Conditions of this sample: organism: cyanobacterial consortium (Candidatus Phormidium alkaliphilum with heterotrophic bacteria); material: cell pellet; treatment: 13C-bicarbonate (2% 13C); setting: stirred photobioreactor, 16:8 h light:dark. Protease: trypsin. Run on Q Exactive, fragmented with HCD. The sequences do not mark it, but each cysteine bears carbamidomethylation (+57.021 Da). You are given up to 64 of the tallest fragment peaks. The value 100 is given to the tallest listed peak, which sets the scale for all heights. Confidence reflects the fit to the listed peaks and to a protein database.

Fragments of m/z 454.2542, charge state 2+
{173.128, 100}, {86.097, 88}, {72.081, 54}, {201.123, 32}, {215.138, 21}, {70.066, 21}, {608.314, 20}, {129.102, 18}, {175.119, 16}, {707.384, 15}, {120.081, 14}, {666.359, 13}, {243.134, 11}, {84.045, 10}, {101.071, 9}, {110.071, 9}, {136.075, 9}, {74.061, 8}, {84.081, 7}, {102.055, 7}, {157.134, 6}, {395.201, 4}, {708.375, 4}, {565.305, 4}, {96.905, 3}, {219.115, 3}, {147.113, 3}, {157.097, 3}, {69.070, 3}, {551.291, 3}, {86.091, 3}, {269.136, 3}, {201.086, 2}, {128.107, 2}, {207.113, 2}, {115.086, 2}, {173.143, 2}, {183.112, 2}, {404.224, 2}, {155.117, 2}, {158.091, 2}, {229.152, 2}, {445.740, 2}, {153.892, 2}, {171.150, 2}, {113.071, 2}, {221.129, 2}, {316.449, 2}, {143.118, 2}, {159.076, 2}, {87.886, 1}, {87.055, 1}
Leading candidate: TVVGFQTR (99%)
Theoretical neutral mass: 906.4923 Da
Error: +1.7 ppm
Intensity explained: 55%
Bonds covered: 5 of 7
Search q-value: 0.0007
Precursor neutral mass: 906.494 Da
Peaks accounted for:
{173.128, 100} a2, {86.097, 88} n/a, {72.081, 54} imm(V), {201.123, 32} b2, {215.138, 21} n/a, {70.066, 21} n/a, {608.314, 20} y5, {129.102, 18} int. VG-CO, {175.119, 16} y1, {707.384, 15} y6, {120.081, 14} imm(F), {666.359, 13} n/a, {243.134, 11} n/a, {84.045, 10} imm(Q-NH3), {101.071, 9} imm(Q), {110.071, 9} n/a, {136.075, 9} n/a, {74.061, 8} a1, {84.081, 7} n/a, {102.055, 7} n/a, {157.134, 6} n/a, {395.201, 4} n/a, {708.375, 4} n/a, {565.305, 4} n/a, {96.905, 3} n/a, {219.115, 3} n/a, {147.113, 3} n/a, {157.097, 3} int. VG, {69.070, 3} n/a, {551.291, 3} y4, {86.091, 3} n/a, {269.136, 3} n/a, {201.086, 2} n/a, {128.107, 2} n/a, {207.113, 2} n/a, {115.086, 2} n/a, {173.143, 2} n/a, {183.112, 2} b2-H2O, {404.224, 2} y3, {155.117, 2} n/a, {158.091, 2} y1-NH3, {229.152, 2} n/a, {445.740, 2} precursor-NH3^2+, {153.892, 2} n/a, {171.150, 2} n/a, {113.071, 2} n/a, {221.129, 2} n/a, {316.449, 2} n/a, {143.118, 2} n/a, {159.076, 2} n/a, {87.886, 1} n/a, {87.055, 1} n/a